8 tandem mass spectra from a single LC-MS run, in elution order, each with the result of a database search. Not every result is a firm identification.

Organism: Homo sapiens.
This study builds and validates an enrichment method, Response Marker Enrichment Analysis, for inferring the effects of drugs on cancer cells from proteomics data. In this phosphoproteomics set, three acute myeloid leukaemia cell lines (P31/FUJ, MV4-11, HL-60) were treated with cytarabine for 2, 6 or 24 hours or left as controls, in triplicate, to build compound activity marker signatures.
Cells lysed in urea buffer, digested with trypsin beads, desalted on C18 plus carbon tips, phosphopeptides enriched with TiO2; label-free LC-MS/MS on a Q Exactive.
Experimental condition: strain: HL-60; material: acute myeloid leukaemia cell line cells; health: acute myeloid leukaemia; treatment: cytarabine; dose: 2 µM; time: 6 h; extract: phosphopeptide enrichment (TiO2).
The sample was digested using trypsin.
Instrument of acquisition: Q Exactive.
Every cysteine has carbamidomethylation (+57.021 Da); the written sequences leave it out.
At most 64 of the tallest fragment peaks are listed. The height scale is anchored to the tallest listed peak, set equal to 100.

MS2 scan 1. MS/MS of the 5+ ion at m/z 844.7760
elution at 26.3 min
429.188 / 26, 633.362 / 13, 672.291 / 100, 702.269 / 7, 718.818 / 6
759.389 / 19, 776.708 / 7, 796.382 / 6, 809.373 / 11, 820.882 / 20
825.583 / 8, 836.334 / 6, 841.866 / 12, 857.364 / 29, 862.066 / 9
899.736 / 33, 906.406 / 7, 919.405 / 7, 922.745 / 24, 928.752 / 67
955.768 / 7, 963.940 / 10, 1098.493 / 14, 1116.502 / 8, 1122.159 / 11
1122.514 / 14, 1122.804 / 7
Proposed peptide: DREDADIQREDPQARPLEGSSSEDSPPEGQAPPSHS[Phospho]PR
Match confidence: low, 50%
Alternative assignments: DREDADIQREDPQARPLEGSSSEDSPPEGQAPPS[Phospho]HSPR (very low, 10%)
The peaks do not settle the modification site.
Ions assigned for the leading candidate:
y7^2 429.188
b11^2 672.291
b6 702.269
y13^2 718.818
y7-98 759.389
y7 857.364
b24^3 899.736
b25^3 928.752

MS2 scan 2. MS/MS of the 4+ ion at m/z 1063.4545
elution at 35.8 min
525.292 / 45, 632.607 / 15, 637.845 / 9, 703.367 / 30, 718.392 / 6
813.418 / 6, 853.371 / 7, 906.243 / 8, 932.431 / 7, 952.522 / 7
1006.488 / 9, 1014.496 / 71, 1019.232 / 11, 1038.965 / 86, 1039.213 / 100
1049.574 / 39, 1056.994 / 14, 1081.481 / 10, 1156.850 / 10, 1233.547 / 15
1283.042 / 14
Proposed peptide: GSGEKPVS[Phospho]APGDDTESLHS[Phospho]QGEEEFDMPQPPHGHVLHR
Match confidence: very low, 10%
Alternative assignments: GS[Phospho]GEKPVS[Phospho]APGDDTESLHSQGEEEFDMPQPPHGHVLHR (very low, 10%); GSGEKPVS[Phospho]APGDDTES[Phospho]LHSQGEEEFDMPQPPHGHVLHR (very low, 10%); GSGEKPVSAPGDDTES[Phospho]LHS[Phospho]QGEEEFDMPQPPHGHVLHR (very low, 5%)
The peaks do not settle the modification site.
Ions assigned for the leading candidate:
y9^2 525.292
y11^2 637.845
y12^2 703.367
y8 952.522
parent-98^4 1038.965
parent-98^4 iso1 1039.213
y9 1049.574

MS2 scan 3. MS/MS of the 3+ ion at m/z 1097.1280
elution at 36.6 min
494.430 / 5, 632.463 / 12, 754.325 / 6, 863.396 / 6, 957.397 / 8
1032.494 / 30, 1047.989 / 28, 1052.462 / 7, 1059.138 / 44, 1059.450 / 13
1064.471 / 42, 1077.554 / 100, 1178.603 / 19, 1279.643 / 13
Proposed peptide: WTEGQSNHSTGYES[Phospho]DNHTTPILCGAQYR
Match confidence: very low, 10%
Alternative assignments: WTEGQSNHS[Phospho]TGYESDNHTTPILCGAQYR (very low, 10%); WTEGQS[Phospho]NHSTGYESDNHTTPILCGAQYR (very low, 10%); WTEGQSNHSTGY[Phospho]ESDNHTTPILCGAQYR (very low, 10%)
The peaks do not settle the modification site.
Ions assigned for the leading candidate:
y6 754.325
parent-98^3 1064.471
y9 1077.554
y10 1178.603
y11 1279.643

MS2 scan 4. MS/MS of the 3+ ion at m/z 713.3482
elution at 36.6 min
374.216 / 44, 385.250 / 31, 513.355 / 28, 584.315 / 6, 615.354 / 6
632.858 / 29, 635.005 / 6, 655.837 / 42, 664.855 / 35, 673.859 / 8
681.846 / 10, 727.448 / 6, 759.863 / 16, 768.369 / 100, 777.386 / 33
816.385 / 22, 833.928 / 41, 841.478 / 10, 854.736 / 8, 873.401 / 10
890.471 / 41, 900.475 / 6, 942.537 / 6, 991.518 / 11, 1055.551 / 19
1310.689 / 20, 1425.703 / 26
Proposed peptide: M[Oxidation]ILIQDGS[Phospho]QNTNVDKPLR
Match confidence: high, 90%
Alternative assignments: M[Oxidation]ILIQDGSQNT[Phospho]NVDKPLR (very low, 5%)
The peaks do not settle the modification site.
Mass error: -0.5 ppm
Cleavages seen: 7 of 17
Species: Homo sapiens
Ions assigned for the leading candidate:
b3 374.216
y3 385.250
y4 513.355
y10-17^2 584.315
b5 615.354
y12-98^2 655.837
y6 727.448
y14-98^2 777.386
y15-98^2 833.928
y7 841.478
y16-98^2 890.471
y8 942.537
y12-98 1310.689
y13-98 1425.703

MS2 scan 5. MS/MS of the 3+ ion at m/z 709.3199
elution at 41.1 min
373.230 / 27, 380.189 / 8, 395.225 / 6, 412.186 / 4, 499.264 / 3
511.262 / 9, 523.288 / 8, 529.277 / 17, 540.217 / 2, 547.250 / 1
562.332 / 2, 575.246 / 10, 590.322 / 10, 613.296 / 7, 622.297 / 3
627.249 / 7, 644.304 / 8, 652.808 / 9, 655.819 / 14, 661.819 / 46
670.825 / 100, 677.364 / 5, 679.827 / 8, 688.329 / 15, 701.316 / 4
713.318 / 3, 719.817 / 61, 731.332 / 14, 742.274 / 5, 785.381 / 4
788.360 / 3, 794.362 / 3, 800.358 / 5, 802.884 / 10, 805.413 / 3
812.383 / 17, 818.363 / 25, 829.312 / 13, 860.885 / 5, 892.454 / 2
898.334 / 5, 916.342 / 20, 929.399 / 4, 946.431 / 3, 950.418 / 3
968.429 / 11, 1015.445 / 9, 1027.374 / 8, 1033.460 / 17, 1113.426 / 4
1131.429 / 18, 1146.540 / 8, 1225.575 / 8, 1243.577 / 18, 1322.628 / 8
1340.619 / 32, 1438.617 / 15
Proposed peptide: EYIPGQPPLSQSSDSS[Phospho]PTR
Match confidence: high, 90%
Alternative assignments: EYIPGQPPLSQSSDSSPT[Phospho]R (very low, 10%)
The peaks do not settle the modification site.
Mass error: +0.6 ppm
Cleavages seen: 9 of 18
Species: Homo sapiens
Ions assigned for the leading candidate:
int(PPLS) 395.225
int(PPLSQ) 523.288
y5-98 529.277
y4 540.217
y12-98^2 622.297
y5 627.249
y6-98 644.304
y13-98^2 670.825
b6 688.329
y13^2 719.817
y7-98 731.332
y6 742.274
b7 785.381
y8-98 818.363
y7 829.312
y16^2 860.885
y8-18 898.334
y8 916.342
y9-98 946.431
y9-17 1027.374
y10-98 1033.460
y10-18 1113.426
y10 1131.429
y11-98 1146.540
y12-98 1243.577
y13 1438.617

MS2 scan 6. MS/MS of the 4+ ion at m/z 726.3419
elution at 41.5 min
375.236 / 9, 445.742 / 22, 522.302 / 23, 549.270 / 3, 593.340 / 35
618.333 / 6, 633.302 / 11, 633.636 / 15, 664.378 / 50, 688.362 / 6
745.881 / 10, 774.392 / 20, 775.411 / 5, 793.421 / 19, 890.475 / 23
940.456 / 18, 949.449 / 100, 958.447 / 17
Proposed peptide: KEKPELSEPSHLNGPS[Phospho]SDPEAAFLSR
Match confidence: very low, 35%
Alternative assignments: KEKPELSEPSHLNGPSS[Phospho]DPEAAFLSR (very low, 30%); KEKPELS[Phospho]EPSHLNGPSSDPEAAFLSR (very low, 15%); KEKPELSEPS[Phospho]HLNGPSSDPEAAFLSR (very low, 15%)
The peaks do not settle the modification site.
Species: Homo sapiens
Ions assigned for the leading candidate:
y3 375.236
y8^2 445.742
y4 522.302
y5 593.340
b17^3 633.302
b17^3 iso1 633.636
y6 664.378
b12^2 688.362
y7-18 775.411
y7 793.421
y8 890.475
b17^2 949.449

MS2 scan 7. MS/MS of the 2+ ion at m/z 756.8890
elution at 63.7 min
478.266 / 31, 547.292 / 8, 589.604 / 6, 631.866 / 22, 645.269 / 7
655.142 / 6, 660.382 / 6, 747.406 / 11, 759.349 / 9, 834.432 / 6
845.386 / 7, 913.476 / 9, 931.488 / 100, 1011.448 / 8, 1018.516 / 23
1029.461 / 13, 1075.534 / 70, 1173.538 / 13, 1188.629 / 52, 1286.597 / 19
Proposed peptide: LLLGSPSSLS[Phospho]PFSK
Match confidence: very high, 98%
Mass error: -0.1 ppm
Cleavages seen: 6 of 13
Species: Homo sapiens
Ions assigned:
y4 478.266
y5-98 547.292
y5 645.269
y6-98 660.382
y7-98 747.406
y8-98 834.432
y7 845.386
y9-98 931.488
y9-18 1011.448
y10-98 1018.516
y9 1029.461
y11-98 1075.534
y11 1173.538
y12-98 1188.629
y12 1286.597

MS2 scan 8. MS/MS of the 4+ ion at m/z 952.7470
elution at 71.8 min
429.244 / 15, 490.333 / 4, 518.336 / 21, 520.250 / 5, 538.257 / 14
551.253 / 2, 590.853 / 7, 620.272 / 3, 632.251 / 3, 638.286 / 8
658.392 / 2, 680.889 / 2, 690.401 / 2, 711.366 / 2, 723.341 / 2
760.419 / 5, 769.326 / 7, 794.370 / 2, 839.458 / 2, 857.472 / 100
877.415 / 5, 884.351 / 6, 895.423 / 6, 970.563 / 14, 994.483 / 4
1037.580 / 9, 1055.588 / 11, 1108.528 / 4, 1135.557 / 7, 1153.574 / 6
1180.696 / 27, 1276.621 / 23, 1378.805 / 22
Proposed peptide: AS[Phospho]PATQPPPLLPPSATGPDATVGGPAPTPLLPPSATASVK as its M+1 isotope
Match confidence: very low, 25%
Alternative assignments: NFQIIQLIIPQERDCHDVY[Phospho]IS[Phospho]LIRLARPVK (very low, 20%)
The fragments do not clearly separate these candidates.
Ions assigned for the leading candidate:
y9^2 429.244
int(PPPLL) 518.336
b6-98 538.257
y12^2 590.853
y14-18^2 680.889
y8 760.419
y9-18 839.458
y9 857.472
y10 970.563
b11-98 1055.588
b11-18 1135.557
b11 1153.574
y12 1180.696
y14 1378.805